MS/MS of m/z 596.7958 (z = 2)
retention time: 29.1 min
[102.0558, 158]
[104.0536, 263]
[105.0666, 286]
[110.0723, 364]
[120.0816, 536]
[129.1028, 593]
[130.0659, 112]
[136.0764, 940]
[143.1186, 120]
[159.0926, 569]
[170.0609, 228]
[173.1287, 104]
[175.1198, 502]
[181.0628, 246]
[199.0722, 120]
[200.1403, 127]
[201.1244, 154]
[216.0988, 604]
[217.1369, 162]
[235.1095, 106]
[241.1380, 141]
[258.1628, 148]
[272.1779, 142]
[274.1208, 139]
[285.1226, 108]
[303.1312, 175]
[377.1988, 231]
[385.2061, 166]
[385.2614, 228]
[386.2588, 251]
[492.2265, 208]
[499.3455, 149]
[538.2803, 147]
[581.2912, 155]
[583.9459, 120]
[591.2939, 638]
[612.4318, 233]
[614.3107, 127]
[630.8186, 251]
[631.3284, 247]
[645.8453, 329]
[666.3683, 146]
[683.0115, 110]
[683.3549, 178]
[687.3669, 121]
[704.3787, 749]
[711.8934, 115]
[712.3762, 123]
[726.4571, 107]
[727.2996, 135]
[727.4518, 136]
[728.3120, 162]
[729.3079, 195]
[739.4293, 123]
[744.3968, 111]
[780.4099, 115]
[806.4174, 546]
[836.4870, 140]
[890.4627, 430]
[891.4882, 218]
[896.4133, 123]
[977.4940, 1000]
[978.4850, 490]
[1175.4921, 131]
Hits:
1. SQSWIVDAMR - almost certain, 99%
Mods: none; Chemical formula: C51H81N15O16S; Calculated mass: 1191.5706 Da; Error: +5.4 ppm; Share of listed intensity explained: 35%; From protein: CRISPR-associated protein, TM1812 family (DEACI_0123, A0A8S0VYA6); Protein positions: 378-387; Neutral mass: 1191.577 Da
Marked peaks: 977.4940 is y8, 704.3787 is y6, 591.2939 is y5, 216.0988 is b2, 159.0926 is immonium W, 175.1198 is y1, 890.4627 is y7, 104.0536 is immonium M, 377.1988 is y3, 492.2265 is y4, 683.3549 is b6-18, 303.1312 is b3, 199.0722 is b2-17, 285.1226 is b3-18

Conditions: This sample is of Acididesulfobacillus acetoxydans origin. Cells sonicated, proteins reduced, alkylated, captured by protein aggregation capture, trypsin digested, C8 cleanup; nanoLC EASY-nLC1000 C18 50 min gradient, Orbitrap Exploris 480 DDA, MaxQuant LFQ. Conditions of this sample: strain: DSM 29876; material: cells; medium: anoxic basal medium with glycerol and yeast extract; time: mid-exponential phase; treatment: nitrate as electron acceptor (20 mM nitrate). Digestion enzyme: trypsin. Instrument = Orbitrap Exploris 480; fragmentation = HCD.